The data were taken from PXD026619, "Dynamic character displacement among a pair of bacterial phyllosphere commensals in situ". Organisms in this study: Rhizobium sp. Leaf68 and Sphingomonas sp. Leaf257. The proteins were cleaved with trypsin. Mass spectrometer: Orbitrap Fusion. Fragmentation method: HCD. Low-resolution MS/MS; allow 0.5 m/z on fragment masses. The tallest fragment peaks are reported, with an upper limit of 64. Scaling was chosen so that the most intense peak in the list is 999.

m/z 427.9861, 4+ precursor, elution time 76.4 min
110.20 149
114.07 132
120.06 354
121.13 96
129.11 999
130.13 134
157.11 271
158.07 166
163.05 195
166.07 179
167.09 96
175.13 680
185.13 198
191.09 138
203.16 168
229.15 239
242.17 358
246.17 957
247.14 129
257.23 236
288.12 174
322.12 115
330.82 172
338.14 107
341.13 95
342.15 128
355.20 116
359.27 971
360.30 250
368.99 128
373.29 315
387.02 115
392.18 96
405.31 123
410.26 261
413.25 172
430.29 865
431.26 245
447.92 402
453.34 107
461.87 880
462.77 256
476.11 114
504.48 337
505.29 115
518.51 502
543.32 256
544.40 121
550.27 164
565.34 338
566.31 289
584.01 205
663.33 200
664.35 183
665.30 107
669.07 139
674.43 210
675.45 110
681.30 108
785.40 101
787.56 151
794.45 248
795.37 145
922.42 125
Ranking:
1. LKMPDEAHLMIAIAR: 0.99
PTMs: none
Elemental formula: C75H129N21O20S2
Calculated mass: 1707.9164 Da
Precursor error: -0.7 ppm
Cleavages seen: 10 of 14
Observed mass: 1707.915 Da
Order not shown by the fragments: L1-K2, P4-A7
Matched peaks:
175.13 y(1)
246.17 y(2)
359.27 y(3)
430.29 y(4)
543.32 y(5)
674.43 y(6)
787.56 y(7)
669.07 y(12)++
242.17 b(2)
373.29 b(3)
785.40 b(7)
922.42 b(8)
461.87 b(8)++
518.51 b(9)++
584.01 b(10)++
157.11 y(1)-H2O
229.15 y(2)-NH3
413.25 y(4)-NH3
355.20 b(3)-H2O
110.20 Imm-H
360.30 y(3) M+1
431.26 y(4) M+1
544.40 y(5) M+1
675.45 y(6) M+1